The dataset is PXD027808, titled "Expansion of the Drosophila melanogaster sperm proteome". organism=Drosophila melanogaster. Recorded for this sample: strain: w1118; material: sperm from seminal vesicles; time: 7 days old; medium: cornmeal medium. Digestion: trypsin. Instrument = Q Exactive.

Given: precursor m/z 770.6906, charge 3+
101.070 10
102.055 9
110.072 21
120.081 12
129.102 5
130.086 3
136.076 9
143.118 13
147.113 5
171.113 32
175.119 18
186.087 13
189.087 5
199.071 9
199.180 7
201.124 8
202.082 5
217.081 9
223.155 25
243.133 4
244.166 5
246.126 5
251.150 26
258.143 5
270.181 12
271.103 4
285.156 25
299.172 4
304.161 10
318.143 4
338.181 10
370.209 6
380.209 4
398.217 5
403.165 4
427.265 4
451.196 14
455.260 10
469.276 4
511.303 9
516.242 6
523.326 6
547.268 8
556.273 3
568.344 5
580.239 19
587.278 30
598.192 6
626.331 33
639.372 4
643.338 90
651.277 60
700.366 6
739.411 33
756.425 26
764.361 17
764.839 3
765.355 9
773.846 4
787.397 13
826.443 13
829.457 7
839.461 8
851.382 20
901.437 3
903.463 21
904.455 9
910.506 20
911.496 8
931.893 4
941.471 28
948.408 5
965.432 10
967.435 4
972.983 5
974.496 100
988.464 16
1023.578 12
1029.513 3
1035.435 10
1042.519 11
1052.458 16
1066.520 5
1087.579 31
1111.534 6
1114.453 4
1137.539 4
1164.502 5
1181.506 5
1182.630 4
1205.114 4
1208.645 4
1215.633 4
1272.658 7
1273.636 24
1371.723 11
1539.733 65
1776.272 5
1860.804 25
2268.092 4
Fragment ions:
immonium E 102.055
immonium H 110.072
immonium F 120.081
y1 175.119
a2 223.155
b2 251.150
y2 304.161
b6 2+ 370.209
b3-H2O 380.209
b3 398.217
y3 451.196
b4 511.303
y4-CH4SO 516.242
b10-H2O 2+ 556.273
y4 580.239
y5-CH4SO 587.278
b5 626.331
y5 651.277
y6-CH4SO 700.366
b6 739.411
y6 764.361
b14-H2O 2+ 764.839
b14 2+ 773.846
y7-CH4SO 787.397
b7 826.443
y7 851.382
y8-CH4SO 901.437
b8 941.471
y8-NH3 948.408
y8 965.432
y9-CH4SO 988.464
y9-NH3 1035.435
b9 1042.519
y9 1052.458
b10-H2O 1111.534
y10 1181.506
ID: HIFLDLSDTSESNSLAEM[Oxidation]ER
Confidence: 0.99
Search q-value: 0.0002
Measured neutral mass: 2309.050 Da
Order not shown by the fragments: H1-I2
Likely interfering peptide: AVVGQIAM[Oxidation]IPELER (2+), giving b2 171.113, b3 270.181, b5 455.260, b6 568.344, y5 643.338, y6 756.425, y7 903.463, y8 974.496, y9 1087.579, y10 1215.633, y11 1272.658, y12 1371.723